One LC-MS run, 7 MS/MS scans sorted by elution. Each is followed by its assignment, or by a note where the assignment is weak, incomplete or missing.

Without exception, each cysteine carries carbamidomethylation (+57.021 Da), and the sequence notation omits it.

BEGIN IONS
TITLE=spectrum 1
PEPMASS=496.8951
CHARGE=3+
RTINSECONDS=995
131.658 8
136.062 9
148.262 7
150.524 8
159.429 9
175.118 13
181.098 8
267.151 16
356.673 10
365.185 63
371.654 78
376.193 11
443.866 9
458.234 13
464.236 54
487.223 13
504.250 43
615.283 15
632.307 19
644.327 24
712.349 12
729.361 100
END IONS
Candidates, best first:
#1 TRHS[Phospho]PTPQQSNR, probability 0.75
#2 T[Phospho]RHSPTPQQSNR, probability 0.15
#3 TRHSPT[Phospho]PQQSNR, probability 0.10
Too few site-determining ions to place the modification firmly.
Protein: Serine/arginine repetitive matrix protein 1 (SRRM1, Q8IYB3)
Interpreted peaks, assuming the first: 175.118 -> y1; 376.193 -> y3; 504.250 -> y4; 632.307 -> y5; 729.361 -> y6; 365.185 -> y6^2; 464.236 -> y8^2; 487.223 -> y4-17; 615.283 -> y5-17; 356.673 -> y6-17^2; 371.654 -> b6-18^2

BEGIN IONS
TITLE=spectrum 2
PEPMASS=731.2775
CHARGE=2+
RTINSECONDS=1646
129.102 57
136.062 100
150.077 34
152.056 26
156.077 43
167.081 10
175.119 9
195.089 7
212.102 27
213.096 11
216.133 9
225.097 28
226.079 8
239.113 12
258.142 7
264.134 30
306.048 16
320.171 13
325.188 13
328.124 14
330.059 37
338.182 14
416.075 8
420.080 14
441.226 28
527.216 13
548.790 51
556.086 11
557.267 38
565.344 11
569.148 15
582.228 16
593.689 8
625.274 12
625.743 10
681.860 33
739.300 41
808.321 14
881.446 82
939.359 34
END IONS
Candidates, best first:
#1 LSHSMS[Phospho]PDAQDGH, probability 0.90
#2 LSHS[Phospho]MSPDAQDGH, probability 0.05
Too few site-determining ions to place the modification firmly.
Elemental formula: C55H85N18O25PS; Bond coverage: 6 of 12; Protein: Cordon-bleu protein-like 1 (COBLL1, Q53SF7); Order taken from the database: L1-H3, S4-S6, P7-D8, A9-Q10
Interpreted peaks, assuming the first: 156.077 -> y1; 213.096 -> y2; 328.124 -> y3; 527.216 -> y5; 739.300 -> y7; 338.182 -> b3; 195.089 -> y2-18; 808.321 -> y8-98; 939.359 -> y9-98; 582.228 -> y11-98^2; 625.743 -> y12-98^2; 320.171 -> b3-18; 625.274 -> b6-98

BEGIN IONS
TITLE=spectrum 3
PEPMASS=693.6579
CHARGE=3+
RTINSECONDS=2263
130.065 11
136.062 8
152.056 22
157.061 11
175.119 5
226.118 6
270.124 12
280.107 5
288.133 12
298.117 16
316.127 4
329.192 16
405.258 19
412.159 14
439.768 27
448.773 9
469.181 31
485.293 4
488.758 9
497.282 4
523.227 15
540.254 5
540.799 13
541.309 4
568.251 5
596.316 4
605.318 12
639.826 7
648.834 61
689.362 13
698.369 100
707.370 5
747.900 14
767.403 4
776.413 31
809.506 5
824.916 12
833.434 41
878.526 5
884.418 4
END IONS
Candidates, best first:
#1 EWNGVVSESDS[Phospho]PVKRPGR, probability 0.99
Elemental formula: C85H136N27O32P; Bond coverage: 6 of 17; Protein: DNA ligase 1 (LIG1, P18858); Order taken from the database: E1-W2, N3-D10, P12-K14, P16-G17
Interpreted peaks: 175.119 -> y1; 329.192 -> y3; 485.293 -> y4; 809.506 -> y7; 405.258 -> y7^2; 488.758 -> y8^2; 316.127 -> b2; 878.526 -> y8-98; 439.768 -> y8-98^2; 497.282 -> y9-98^2; 540.799 -> y10-98^2; 605.318 -> y11-98^2; 648.834 -> y12-98^2; 698.369 -> y13-98^2; 747.900 -> y14-98^2; 776.413 -> y15-98^2; 833.434 -> y16-98^2; 298.117 -> b2-18; 412.159 -> b3-18; 469.181 -> b4-18; 568.251 -> b5-18; 288.133 -> a2

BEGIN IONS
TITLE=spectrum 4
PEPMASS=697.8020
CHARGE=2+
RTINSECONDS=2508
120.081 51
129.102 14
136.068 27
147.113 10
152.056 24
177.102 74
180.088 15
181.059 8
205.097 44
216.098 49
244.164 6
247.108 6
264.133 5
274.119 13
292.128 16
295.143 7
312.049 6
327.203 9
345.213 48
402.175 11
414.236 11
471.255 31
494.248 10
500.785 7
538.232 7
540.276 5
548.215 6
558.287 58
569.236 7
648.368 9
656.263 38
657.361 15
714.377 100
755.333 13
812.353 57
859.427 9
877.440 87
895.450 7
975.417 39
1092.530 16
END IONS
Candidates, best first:
#1 GFSQYGVSGS[Phospho]PTK, probability 0.98
Elemental formula: C58H88N15O23P; Bond coverage: 9 of 12; Protein: GATOR2 complex protein MIOS (MIOS, Q9NXC5); Order taken from the database: G1-F2, G9-S10, P11-T12
Interpreted peaks: 147.113 -> y1; 345.213 -> y3; 569.236 -> y5; 656.263 -> y6; 755.333 -> y7; 812.353 -> y8; 975.417 -> y9; 205.097 -> b2; 292.128 -> b3; 129.102 -> y1-18; 327.203 -> y3-18; 414.236 -> y4-98; 471.255 -> y5-98; 558.287 -> y6-98; 657.361 -> y7-98; 714.377 -> y8-98; 877.440 -> y9-98; 1092.530 -> y11-98; 274.119 -> b3-18; 402.175 -> b4-18; 177.102 -> a2; 264.133 -> a3; 216.098 -> int SQ; 120.081 -> imm. F

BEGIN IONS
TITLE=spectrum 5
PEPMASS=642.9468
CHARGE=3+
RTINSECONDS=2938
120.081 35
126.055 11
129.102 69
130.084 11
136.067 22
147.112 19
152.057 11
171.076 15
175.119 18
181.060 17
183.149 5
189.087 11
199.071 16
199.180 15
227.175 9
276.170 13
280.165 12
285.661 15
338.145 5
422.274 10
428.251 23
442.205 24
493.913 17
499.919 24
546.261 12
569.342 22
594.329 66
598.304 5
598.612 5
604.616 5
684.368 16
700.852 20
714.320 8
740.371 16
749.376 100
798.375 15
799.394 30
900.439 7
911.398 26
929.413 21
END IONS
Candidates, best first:
#1 ESDPFRGS[Phospho]ATDDFFKK, probability 0.98
Elemental formula: C82H120N21O31P; Bond coverage: 6 of 15; Protein: Epidermal growth factor receptor substrate 15-like 1 (EPS15L1, Q9UBC2); Order taken from the database: E1-A9, F14-K15
Interpreted peaks: 147.112 -> y1; 422.274 -> y3; 569.342 -> y4; 684.368 -> y5; 799.394 -> y6; 900.439 -> y7; 129.102 -> y1-18; 700.852 -> y12-98^2; 749.376 -> y13-98^2; 199.071 -> b2-18; 714.320 -> b6-18; 929.413 -> b9-98; 189.087 -> a2; 276.170 -> int FK; 120.081 -> imm. F

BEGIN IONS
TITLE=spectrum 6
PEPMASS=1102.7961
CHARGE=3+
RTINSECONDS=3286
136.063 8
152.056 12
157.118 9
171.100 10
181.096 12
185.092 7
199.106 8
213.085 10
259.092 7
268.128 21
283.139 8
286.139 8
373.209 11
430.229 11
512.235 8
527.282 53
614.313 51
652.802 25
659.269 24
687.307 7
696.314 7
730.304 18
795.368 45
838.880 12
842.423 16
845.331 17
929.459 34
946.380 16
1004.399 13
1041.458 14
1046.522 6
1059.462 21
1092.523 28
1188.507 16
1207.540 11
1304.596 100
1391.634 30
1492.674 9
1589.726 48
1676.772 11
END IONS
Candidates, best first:
#1 ALS[Phospho]EEM[Oxidation]ADTLEEGSASPTSPDYSLDSPGPEK, probability 0.98
Elemental formula: C134H209N32O61PS; Bond coverage: 13 of 30; Protein: SAM and SH3 domain-containing protein 3 (SASH3, O75995); Order taken from the database: A1-A15, L24-D25, P29-K31
Interpreted peaks: 373.209 -> y3; 430.229 -> y4; 527.282 -> y5; 614.313 -> y6; 842.423 -> y8; 929.459 -> y9; 1092.523 -> y10; 1207.540 -> y11; 1304.596 -> y12; 652.802 -> y12^2; 1391.634 -> y13; 696.314 -> y13^2; 1492.674 -> y14; 1589.726 -> y15; 795.368 -> y15^2; 1676.772 -> y16; 838.880 -> y16^2; 687.307 -> y13-18^2; 512.235 -> b5-98; 659.269 -> b6-98; 730.304 -> b7-98; 845.331 -> b8-98; 946.380 -> b9-98; 1059.462 -> b10-98; 1188.507 -> b11-98; 181.096 -> int PT-18; 185.092 -> int SP; 199.106 -> int PT; 213.085 -> int PD; 259.092 -> int EE; 268.128 -> int SPT-18; 286.139 -> int SPT

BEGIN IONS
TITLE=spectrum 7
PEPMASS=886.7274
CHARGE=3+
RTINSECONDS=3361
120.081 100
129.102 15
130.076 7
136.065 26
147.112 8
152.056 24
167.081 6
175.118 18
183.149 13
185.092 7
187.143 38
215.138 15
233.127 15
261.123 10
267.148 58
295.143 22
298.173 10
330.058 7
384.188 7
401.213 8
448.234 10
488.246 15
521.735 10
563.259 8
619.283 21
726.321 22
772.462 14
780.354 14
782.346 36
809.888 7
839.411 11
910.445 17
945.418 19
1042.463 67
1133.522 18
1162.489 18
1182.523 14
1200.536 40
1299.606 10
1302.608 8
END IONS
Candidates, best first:
#1 FFSSETTAAHS[Phospho]LVGTPYYMSPER, probability 0.85
Elemental formula: C116H169N28O40PS; Bond coverage: 10 of 22; Protein: Serine/threonine-protein kinase Nek6 (NEK6, Q9HC98); Order taken from the database: S3-L12, G14-T15, P21-E22
Interpreted peaks: 175.118 -> y1; 401.213 -> y3; 488.246 -> y4; 619.283 -> y5; 782.346 -> y6; 945.418 -> y7; 1042.463 -> y8; 521.735 -> y8^2; 1200.536 -> y10; 1299.606 -> y11; 1182.523 -> y21^2; 295.143 -> b2; 384.188 -> y3-17; 563.259 -> y9-18^2; 809.888 -> y14-98^2; 1133.522 -> y21-98^2; 267.148 -> a2; 167.081 -> int SP-18; 185.092 -> int SP; 233.127 -> int PY-28; 261.123 -> int PY; 120.081 -> imm. F

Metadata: Source species: Homo sapiens. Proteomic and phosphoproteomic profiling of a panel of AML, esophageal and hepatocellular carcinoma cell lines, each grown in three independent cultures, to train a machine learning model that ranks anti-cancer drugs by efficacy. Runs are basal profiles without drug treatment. The sample: material: cancer cell line. The proteins underwent trypsin digestion. Instrument: Q Exactive Plus.